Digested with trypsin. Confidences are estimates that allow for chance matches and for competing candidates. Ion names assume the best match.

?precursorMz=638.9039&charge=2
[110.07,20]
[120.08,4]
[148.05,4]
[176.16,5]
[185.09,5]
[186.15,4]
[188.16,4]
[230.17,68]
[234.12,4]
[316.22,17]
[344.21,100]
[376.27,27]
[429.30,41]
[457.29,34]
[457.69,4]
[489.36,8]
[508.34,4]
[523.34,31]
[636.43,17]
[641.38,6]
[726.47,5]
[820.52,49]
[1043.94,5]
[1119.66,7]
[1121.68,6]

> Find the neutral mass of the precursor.
Take the m/z, subtract 1.00728, multiply what remains by 2, and you get 1275.793 Da.

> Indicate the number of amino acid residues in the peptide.
Residue count: 7.

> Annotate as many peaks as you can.
* 120.08 = imm(F)
* 185.09 = internal-PS
* 230.17 = whole tag
* 316.22 = a1
* 344.21 = b1
* 376.27 = y1
* 429.30 = a2
* 457.29 = b2
* 523.34 = y2
* 636.43 = y3
* 641.38 = b4
* 820.52 = y5

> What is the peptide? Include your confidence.
[TMT6plex]-NLPSLFK[TMT6plex] - 0.98

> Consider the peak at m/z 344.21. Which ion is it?
The ion at m/z 344.21 is b1, corresponding to the first residue (N), charge 1+.

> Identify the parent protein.
Exportin-5 (XPO5, Q9HAV4), residues 1174 to 1180.

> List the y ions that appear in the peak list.
y1, y2, y3 and y5.

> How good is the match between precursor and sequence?
Theoretical m/z 638.9051; mass error -1.9 ppm.